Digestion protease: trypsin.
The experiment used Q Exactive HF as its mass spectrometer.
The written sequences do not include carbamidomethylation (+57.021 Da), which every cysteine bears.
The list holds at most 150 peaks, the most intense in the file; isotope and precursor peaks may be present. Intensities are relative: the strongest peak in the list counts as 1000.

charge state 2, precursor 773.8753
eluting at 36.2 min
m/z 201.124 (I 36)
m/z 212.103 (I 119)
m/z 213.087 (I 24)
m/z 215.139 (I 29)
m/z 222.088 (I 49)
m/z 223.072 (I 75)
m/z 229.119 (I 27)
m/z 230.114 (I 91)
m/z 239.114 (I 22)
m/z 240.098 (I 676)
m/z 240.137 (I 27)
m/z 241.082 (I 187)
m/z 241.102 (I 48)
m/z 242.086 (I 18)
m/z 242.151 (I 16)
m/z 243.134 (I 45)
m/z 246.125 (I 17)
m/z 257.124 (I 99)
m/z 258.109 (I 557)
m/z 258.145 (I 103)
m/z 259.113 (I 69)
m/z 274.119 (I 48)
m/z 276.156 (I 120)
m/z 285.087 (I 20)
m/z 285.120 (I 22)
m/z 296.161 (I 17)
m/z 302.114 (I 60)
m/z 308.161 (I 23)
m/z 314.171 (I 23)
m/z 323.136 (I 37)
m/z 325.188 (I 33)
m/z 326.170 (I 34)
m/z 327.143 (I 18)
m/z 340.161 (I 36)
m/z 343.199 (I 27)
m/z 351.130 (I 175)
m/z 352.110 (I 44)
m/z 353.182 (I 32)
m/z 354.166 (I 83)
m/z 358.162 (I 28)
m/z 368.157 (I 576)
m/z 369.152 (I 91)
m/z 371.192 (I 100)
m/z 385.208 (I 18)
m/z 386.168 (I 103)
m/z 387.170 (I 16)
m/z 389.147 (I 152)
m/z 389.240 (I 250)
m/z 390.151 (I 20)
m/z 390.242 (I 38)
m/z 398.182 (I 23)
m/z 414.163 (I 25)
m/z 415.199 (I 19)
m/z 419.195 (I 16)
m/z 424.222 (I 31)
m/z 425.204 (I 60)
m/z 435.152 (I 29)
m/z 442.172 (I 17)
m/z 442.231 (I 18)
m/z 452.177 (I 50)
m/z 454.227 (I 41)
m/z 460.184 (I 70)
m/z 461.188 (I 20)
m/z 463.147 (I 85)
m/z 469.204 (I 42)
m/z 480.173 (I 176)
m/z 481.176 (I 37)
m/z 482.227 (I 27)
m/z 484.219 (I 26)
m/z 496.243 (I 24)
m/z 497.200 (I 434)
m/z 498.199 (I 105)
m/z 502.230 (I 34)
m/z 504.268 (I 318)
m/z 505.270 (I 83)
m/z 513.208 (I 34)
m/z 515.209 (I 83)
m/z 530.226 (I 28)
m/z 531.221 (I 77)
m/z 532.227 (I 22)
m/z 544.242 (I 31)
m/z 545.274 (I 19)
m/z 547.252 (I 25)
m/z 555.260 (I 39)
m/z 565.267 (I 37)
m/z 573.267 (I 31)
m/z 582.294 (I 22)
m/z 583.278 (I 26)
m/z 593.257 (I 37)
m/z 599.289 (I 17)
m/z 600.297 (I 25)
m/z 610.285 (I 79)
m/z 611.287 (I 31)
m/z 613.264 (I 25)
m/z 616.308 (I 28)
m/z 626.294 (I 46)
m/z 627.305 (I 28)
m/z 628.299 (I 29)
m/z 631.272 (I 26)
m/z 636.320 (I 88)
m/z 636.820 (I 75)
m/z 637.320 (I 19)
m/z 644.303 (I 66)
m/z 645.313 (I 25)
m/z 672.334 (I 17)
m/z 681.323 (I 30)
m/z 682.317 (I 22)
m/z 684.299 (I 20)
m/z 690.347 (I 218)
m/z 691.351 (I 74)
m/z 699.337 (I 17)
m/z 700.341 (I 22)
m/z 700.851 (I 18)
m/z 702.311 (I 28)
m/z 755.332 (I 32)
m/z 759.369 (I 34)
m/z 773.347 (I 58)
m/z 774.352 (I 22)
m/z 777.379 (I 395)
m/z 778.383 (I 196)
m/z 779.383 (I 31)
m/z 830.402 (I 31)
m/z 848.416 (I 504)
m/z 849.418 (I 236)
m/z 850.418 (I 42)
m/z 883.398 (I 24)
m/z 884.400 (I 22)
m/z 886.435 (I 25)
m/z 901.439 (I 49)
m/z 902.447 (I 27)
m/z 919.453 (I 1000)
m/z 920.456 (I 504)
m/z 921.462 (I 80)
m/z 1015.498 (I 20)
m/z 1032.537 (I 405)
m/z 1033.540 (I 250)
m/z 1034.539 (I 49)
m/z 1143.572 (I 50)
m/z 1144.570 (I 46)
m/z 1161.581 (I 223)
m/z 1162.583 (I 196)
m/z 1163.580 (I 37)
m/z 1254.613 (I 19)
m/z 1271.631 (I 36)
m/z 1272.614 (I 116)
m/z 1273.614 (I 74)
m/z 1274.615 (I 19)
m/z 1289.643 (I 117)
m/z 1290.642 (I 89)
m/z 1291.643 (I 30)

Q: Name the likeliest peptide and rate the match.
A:
1. EQQEIAASWDLEK (99%)

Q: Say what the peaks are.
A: 201.124 [DL-CO internal]; 215.139 [EI-CO internal]; 229.119 [DL internal]; 230.114 [a2]; 240.098 [b2-H2O]; 241.082 [b2-NH3]; 241.102 [b2-H2O 13C]; 242.086 [b2-NH3 13C]; 243.134 [EI internal]; 246.125 [SW-CO internal]; 257.124 [QQ internal]; 258.109 [b2]; 258.145 [y2-H2O]; 259.113 [b2 13C]; 274.119 [SW internal]; 276.156 [y2]; 296.161 [EIA-H2O internal]; 302.114 [WD internal]; 314.171 [EIA internal]; 343.199 [IAAS internal]; 353.182 [QEI-H2O internal]; 358.162 [DLE internal]; 368.157 [b3-H2O]; 371.192 [QEI internal]; 385.208 [EIAA internal]; 386.168 [b3]; 387.170 [b3 13C]; 389.147 [SWD internal]; 389.240 [y3]; 390.151 [SWD internal 13C]; 390.242 [y3 13C]; 415.199 [WDL internal]; 442.231 [QEIA internal]; 460.184 [ASWD internal]; 461.188 [ASWD internal 13C]; 497.200 [b4-H2O]; 498.199 [b4-H2O 13C]; 502.230 [SWDL internal]; 504.268 [y4]; 505.270 [y4 13C]; 515.209 [b4]; 544.242 [WDLE internal]; 600.297 [a5]; 610.285 [b5-H2O]; 611.287 [b5-H2O 13C]; 628.299 [b5]; 636.320 [y11-H2O++]; 636.820 [y11-H2O++ 13C]; 637.320 [y11-H2O++ 13C2]; 672.334 [y5-H2O]; 681.323 [b6-H2O]; 690.347 [y5]; 691.351 [y5 13C]; 699.337 [b6]; 700.341 [y12-H2O++]; 759.369 [y6-H2O]; 777.379 [y6]; 778.383 [y6 13C]; 779.383 [y6 13C2]; 830.402 [y7-H2O]; 848.416 [y7]; 849.418 [y7 13C]; 850.418 [y7 13C2]; 901.439 [y8-H2O]; 902.447 [y8-H2O 13C]; 919.453 [y8]; 920.456 [y8 13C]; 921.462 [y8 13C2]; 1032.537 [y9]; 1033.540 [y9 13C]; 1034.539 [y9 13C2]; 1143.572 [y10-H2O]; 1144.570 [y10-H2O 13C]; 1161.581 [y10]; 1162.583 [y10 13C]; 1163.580 [y10 13C2]; 1271.631 [y11-H2O]; 1272.614 [y11-NH3]; 1273.614 [y11-NH3 13C]; 1274.615 [y11-NH3 13C2]; 1289.643 [y11]; 1290.642 [y11 13C]; 1291.643 [y11 13C2]

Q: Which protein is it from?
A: Acidic juvenile hormone-suppressible protein 1 (LOC113516266, A0ABM3N002), residues 54 to 66; the same sequence is also encoded elsewhere (other genes: 1).